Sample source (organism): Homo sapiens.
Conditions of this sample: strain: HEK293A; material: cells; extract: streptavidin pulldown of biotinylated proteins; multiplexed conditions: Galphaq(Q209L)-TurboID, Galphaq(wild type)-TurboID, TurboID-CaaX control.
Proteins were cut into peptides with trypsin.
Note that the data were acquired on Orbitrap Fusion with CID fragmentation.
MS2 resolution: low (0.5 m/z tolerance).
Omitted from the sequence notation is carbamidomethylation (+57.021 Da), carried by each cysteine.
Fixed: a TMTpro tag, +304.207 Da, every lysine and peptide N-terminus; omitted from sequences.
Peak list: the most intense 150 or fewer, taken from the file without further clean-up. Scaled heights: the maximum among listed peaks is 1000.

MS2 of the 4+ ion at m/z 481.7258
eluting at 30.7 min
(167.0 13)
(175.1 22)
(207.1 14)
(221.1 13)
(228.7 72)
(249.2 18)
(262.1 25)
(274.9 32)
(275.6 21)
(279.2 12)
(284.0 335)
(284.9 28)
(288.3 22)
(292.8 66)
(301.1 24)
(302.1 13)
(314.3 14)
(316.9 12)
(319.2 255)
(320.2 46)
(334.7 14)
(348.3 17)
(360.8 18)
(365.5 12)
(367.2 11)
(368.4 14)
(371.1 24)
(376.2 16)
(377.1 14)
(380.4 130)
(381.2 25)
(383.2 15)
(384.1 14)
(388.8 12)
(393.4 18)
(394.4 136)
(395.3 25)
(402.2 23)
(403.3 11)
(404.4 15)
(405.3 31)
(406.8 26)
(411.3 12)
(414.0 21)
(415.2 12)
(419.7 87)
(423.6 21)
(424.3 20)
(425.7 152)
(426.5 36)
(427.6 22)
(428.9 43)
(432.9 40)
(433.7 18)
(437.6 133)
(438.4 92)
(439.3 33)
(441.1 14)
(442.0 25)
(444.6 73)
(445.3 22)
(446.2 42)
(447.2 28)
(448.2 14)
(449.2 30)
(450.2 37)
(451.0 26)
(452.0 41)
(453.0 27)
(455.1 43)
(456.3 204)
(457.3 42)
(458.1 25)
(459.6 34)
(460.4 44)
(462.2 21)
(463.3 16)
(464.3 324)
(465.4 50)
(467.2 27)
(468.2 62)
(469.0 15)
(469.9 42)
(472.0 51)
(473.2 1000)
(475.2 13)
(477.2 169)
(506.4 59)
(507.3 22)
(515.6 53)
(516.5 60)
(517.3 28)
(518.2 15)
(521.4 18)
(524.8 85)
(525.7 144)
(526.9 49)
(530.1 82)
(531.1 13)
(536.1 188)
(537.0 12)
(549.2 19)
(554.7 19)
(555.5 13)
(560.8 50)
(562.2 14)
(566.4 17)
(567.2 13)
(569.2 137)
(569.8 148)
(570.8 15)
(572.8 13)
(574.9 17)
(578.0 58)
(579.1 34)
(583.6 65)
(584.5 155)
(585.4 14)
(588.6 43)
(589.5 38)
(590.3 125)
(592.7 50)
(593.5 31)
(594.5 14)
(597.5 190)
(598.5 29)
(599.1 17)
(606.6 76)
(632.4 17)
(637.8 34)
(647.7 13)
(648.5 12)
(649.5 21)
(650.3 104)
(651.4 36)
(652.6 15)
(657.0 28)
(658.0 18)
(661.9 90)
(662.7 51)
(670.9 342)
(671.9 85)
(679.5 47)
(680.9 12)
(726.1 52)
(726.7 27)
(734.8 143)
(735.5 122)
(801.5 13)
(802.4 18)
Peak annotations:
y(1)+ +R: 175.1
y(2)+ +S: 262.1
y(3)+ +G: 319.2
y(4)+ +H: 456.3
y(5)+ +Q: 584.5
y(9)++: 525.7
y(10)++ +S: 569.2
y(11)+++ +H: 425.7
b(3)+ +GSG: 506.4
b(5)+ +SG: 650.3
b(6)++ +H: 394.4
b(9)++ +SSS: 524.8
b(11)++ +YE: 670.9
b(12)++ +Q: 734.8
b(13)+++ +H: 536.1
b(10)-H2O++: 597.5
b(11)-H2O++: 661.9
prec-H2O++++: 477.2
y(4)+ iso1: 457.3
b(3)+ iso1: 507.3
y(5)+ iso1: 585.4
b(5)+ iso1: 651.4
Interpretation: GSGSGHSSSYEQHGSR
Confidence: very strong
PTMs: only the fixed ones | Molecular formula: C71[13C]7H119N25[15N]2O30 | Calculated mass: 1922.8792 Da | Mass error: -2.6 ppm | Matched intensity: 32% | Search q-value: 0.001 | Source protein: Hornerin (HRNR, Q86YZ3) | Organism: Homo sapiens | Measured neutral mass: 1922.874 Da | Order not shown by the fragments: G1-G3, S4-G5, Y10-E11